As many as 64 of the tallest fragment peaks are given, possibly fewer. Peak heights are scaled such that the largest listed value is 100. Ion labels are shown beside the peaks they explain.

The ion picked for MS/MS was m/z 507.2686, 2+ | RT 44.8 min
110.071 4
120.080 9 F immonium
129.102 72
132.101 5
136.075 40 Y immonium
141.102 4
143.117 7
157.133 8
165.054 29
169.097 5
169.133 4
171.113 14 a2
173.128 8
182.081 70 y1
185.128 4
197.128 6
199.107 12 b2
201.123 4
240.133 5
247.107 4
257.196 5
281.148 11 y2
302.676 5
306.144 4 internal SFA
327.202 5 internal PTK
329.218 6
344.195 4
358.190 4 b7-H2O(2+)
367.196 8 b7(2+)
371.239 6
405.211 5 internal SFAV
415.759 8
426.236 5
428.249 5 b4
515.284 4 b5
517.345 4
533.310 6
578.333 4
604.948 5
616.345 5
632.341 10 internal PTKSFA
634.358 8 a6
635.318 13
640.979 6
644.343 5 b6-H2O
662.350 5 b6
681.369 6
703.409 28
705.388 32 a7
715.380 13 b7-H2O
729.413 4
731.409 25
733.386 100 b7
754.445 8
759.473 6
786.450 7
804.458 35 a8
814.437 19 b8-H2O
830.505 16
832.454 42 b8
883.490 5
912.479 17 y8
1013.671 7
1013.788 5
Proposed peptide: TPTKSFAVY
Assignment confidence: almost certain, 98%
Chemical formula: C48H72N10O14; Calculated monoisotopic mass: 1012.5229 Da; Precursor mass error: -0.3 ppm; Intensity explained: 57%; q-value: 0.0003; Source protein: Pleckstrin homology domain-containing family F member 2 (PLEKHF2, Q9H8W4); Position in protein: 104-112; Observed mass: 1012.523 Da

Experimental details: PMA-differentiated THP-1 cells infected with BCG-GFP; lysis, immunoprecipitation with W6/32 (HLA class I), acid elution, RP-HPLC cleanup into two pooled fractions (odd/even); nanoLC-MS/MS on Orbitrap Fusion Lumos, HCD, searched with no enzyme specificity. Digestion enzyme: none used. The mass spectrometer was Orbitrap Fusion Lumos.